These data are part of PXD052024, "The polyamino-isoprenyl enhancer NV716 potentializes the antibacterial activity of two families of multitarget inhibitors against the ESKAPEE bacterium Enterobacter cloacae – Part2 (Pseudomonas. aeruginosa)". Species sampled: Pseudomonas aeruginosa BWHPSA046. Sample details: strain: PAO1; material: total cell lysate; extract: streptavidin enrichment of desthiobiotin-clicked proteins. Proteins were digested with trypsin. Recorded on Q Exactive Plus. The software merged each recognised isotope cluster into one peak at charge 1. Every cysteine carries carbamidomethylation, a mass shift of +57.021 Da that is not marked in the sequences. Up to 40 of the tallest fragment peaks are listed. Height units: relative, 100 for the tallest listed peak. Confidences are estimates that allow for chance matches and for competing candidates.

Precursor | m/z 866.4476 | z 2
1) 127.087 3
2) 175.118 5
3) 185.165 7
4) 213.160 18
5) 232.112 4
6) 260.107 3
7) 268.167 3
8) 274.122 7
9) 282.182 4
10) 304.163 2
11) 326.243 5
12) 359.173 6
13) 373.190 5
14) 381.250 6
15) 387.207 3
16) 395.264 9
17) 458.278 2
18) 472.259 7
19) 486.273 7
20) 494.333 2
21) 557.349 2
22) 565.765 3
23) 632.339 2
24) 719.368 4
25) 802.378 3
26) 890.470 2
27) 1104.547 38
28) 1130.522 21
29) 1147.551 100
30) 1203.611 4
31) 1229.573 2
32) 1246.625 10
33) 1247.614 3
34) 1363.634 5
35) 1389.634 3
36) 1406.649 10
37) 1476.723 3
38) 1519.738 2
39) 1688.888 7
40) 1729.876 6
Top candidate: VLICVPCK(carb)STQVER (90%)
Modified residues: carbamylation on K8
Precursor error: -0.1 ppm
Cleavages seen: 9 of 13
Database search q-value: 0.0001
Order not fixed by the main ion series: V1-L2, P6-C7, T10-V12
Assignments: 175.118 (y1); 185.165 (a2); 213.160 (b2); 232.112 (internal-CV-CO); 260.107 (internal-CV); 274.122 (internal-IC); 304.163 (y2); 326.243 (b3); 373.190 (internal-ICV); 387.207 (internal-LIC); 458.278 (a4); 486.273 (b4); 565.765 (y9-NH3++); 632.339 (y5); 719.368 (y6); 890.470 (y7); 1130.522 (y9-NH3); 1147.551 (y9); 1246.625 (y10); 1389.634 (y11-NH3); 1406.649 (y11); 1519.738 (y12)